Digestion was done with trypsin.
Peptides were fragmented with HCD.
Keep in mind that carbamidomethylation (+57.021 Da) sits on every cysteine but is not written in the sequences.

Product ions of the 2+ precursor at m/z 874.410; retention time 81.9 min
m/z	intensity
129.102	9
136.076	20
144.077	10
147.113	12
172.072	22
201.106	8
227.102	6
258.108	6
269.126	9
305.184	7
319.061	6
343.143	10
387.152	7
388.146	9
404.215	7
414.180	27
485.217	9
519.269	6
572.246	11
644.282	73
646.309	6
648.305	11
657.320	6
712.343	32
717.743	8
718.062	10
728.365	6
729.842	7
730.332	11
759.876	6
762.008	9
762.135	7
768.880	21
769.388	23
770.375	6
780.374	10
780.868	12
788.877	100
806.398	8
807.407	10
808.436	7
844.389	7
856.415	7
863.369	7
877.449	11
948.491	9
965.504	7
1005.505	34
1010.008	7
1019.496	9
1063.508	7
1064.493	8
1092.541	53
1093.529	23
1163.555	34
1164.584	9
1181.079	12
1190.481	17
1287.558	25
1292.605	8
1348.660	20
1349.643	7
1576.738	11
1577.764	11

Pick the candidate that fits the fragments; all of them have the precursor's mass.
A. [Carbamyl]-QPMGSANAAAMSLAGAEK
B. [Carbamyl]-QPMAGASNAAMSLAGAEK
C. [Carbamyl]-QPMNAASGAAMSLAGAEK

C, [Carbamyl]-QPMNAASGAAMSLAGAEK.

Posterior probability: 99%
Explained peaks: 129.102 = y1-H2O | 144.077 = a1 | 147.113 = y1 | 172.072 = b1 | 258.108 = internal-GAE | 269.126 = b2 | 343.143 = internal-PMN | 404.215 = y4 | 414.180 = internal-PMNA | 485.217 = internal-PMNAA | 780.374 = y17-NH3^2 | 788.877 = y17^2 | 806.398 = y8 | 877.449 = y9 | 948.491 = y10 | 1005.505 = y11 | 1092.541 = y12 | 1163.555 = y13 | 1348.660 = y15 | 1576.738 = y17